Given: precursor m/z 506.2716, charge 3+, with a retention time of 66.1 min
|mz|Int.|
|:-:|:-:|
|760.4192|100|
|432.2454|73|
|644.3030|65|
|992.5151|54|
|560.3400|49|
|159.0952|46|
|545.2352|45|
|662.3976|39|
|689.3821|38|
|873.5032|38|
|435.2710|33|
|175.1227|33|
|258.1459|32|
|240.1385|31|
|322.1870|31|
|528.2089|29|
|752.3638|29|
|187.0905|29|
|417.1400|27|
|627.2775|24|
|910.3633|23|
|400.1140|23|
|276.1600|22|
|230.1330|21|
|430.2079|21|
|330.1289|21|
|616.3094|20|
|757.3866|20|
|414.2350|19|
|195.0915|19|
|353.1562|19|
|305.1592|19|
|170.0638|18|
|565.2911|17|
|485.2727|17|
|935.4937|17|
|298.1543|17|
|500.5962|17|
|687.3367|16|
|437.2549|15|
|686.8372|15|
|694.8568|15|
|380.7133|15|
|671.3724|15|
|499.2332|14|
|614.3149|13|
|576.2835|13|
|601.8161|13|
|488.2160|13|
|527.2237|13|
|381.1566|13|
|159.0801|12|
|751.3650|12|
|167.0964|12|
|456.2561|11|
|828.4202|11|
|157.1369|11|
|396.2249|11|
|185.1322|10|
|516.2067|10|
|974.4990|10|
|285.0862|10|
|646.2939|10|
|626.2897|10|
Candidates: {"KWDDVLAEKGVEK": 0.99}
PTMs: none
Formula: C68H109N17O22
Calculated mass: 1515.7933 Da
Mass error: -0.2 ppm
Share of listed intensity explained: 51%
Backbone bonds with an ion: 9 of 12
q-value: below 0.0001
Precursor neutral mass: 1515.793 Da
Peak annotations: 258.1459: y2-H2O, 298.1543: b2-NH3, 330.1289: int(DDV), 380.7133: y7^2, 414.2350: y4-H2O, 417.1400: int(WDD), 430.2079: b3, 432.2454: y4, 437.2549: y8^2, 500.5962: parent-NH3^3, 516.2067: int(WDDV), 527.2237: b4-H2O, 528.2089: b4-NH3, 545.2352: b4, 560.3400: y5, 601.8161: y11^2, 616.3094: a5, 626.2897: b5-H2O, 627.2775: b5-NH3, 644.3030: b5, 671.3724: y6-H2O, 689.3821: y6, 694.8568: y12^2, 757.3866: b6, 760.4192: y7, 828.4202: b7, 873.5032: y8
Probably mixed in: AADAGHGGTDGVALFR/3 at m/z 505.58, with 322.1870: y2, 435.2710: y3, 662.3976: y6, 910.3633: b11, 935.4937: y9, 992.5151: y10

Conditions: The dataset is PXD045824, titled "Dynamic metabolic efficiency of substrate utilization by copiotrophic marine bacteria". The study's record names Alteromonas macleodii and Ruegeria pomeroyi DSS-3. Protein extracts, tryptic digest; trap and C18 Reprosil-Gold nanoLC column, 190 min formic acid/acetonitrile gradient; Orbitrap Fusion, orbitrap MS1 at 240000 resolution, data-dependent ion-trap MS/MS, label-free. The digestion used trypsin. MS used: Orbitrap Fusion.